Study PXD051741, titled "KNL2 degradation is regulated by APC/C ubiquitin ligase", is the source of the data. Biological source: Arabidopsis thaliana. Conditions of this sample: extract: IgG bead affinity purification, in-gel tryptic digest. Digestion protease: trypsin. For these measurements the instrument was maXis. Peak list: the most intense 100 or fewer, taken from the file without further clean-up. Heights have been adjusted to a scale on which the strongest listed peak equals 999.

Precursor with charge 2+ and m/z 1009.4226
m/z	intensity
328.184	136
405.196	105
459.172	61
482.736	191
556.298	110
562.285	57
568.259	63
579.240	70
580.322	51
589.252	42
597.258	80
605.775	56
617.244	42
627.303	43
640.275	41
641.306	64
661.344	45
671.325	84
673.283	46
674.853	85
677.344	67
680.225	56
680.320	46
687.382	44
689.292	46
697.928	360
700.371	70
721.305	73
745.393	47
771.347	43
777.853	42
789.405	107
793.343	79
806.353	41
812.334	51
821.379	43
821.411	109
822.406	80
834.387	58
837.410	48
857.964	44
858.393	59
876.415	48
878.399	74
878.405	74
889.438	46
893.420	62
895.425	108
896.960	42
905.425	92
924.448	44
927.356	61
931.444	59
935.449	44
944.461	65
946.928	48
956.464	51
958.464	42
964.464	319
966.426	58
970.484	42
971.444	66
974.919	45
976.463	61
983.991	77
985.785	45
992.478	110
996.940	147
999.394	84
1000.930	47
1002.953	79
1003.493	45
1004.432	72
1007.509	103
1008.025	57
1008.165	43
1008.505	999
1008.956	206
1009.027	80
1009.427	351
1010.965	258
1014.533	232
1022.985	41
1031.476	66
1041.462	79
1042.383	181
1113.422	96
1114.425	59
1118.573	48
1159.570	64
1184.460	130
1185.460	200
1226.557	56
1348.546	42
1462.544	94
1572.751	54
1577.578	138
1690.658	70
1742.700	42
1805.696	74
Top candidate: IVDLDDYAADDDEYEEK
Confidence in the match: 99%
Other possibilities: n/a
Formula: C86H124N18O38; Error: -0.9 ppm; Cleavages seen: 13 of 16
Fragment annotation: 328.18 = b3, 405.20 = y3, 459.17 = int DLDD, 556.30 = b5, 568.26 = y4, 671.33 = b6, 812.33 = y6, 834.39 = b7, 905.43 = b8, 927.36 = y7, 976.46 = b9, 1009.43 = precursor^2, 1042.38 = y8, 1113.42 = y9, 1114.43 = y9 isotope, 1184.46 = y10, 1462.54 = y12, 1577.58 = y13, 1690.66 = y14, 1742.70 = b15, 1805.70 = y15